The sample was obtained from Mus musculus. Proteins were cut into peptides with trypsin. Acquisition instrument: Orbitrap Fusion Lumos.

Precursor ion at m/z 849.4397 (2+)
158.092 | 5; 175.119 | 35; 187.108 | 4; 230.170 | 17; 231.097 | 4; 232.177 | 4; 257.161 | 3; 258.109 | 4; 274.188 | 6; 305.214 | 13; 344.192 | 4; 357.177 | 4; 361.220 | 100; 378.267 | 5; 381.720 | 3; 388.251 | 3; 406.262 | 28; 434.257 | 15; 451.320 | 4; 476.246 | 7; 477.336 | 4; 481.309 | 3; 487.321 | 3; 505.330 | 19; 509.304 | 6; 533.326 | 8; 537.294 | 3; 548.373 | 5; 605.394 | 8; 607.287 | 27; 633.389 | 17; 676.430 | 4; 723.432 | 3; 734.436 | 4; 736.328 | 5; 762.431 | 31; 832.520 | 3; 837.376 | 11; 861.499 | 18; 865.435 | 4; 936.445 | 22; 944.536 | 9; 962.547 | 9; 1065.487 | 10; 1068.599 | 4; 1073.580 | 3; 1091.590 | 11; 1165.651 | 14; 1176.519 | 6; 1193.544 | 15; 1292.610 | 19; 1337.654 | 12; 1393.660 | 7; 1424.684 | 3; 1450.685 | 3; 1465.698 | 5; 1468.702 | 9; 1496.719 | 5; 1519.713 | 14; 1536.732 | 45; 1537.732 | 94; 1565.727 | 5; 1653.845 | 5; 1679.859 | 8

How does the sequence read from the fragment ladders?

For the precursor at m/z 849.4397 in charge state 2+, the neutral mass is 1696.865 Da.

The y series goes from the C-terminus, and its starting value is water plus a proton (19.018):
y1 175.119: +156.101 = R
y2 274.188: +99.069 = V
y3 361.220: +87.032 = S
y4 476.246: +115.026 = D
y5 607.287: +131.041 = M
y6 736.328: +129.041 = E
y7 837.376: +101.048 = T
y8 936.445: +99.069 = V
y9 1065.487: +129.042 = E
y10 1193.544: +128.057 = Q
y11 1292.610: +99.066 = V
How far from the last y ion to MH+? 405.26 = T with the terminal +304.21

The b series is read from the N-terminus and starts from a proton (1.007):
b1 406.262: +405.255 = T with the terminal +304.21
b2 505.330: +99.068 = V
b3 633.389: +128.059 = Q
b4 762.431: +129.042 = E
b5 861.499: +99.068 = V
b6 962.547: +101.048 = T
b7 1091.590: +129.043 = E
b9 1337.654: +246.064 = possibly D + M (order not shown)
b10 1424.684: +87.030 = S
MH+ minus water minus the last b ion: 255.18 = possibly R + V (order not shown)

The matching sequence is [+304.2071]-TVQEVTEMDSVR, which has a calculated mass of 1696.863 Da.

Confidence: secure, 99%
Ions assigned: 158.092 (y1-NH3), 175.119 (y1), 187.108 (SV internal), 231.097 (TE internal), 257.161 (y2-NH3), 258.109 (QE internal), 274.188 (y2), 305.214 (cleaved tag), 344.192 (y3-NH3), 357.177 (VQE internal), 361.220 (y3), 378.267 (a1), 406.262 (b1), 476.246 (y4), 477.336 (a2), 487.321 (b2-H2O), 505.330 (b2), 605.394 (a3), 607.287 (y5), 633.389 (b3), 734.436 (a4), 736.328 (y6), 762.431 (b4), 837.376 (y7), 861.499 (b5), 936.445 (y8), 944.536 (b6-H2O), 962.547 (b6), 1065.487 (y9), 1073.580 (b7-H2O), 1091.590 (b7), 1176.519 (y10-NH3), 1193.544 (y10), 1292.610 (y11), 1337.654 (b9), 1424.684 (b10)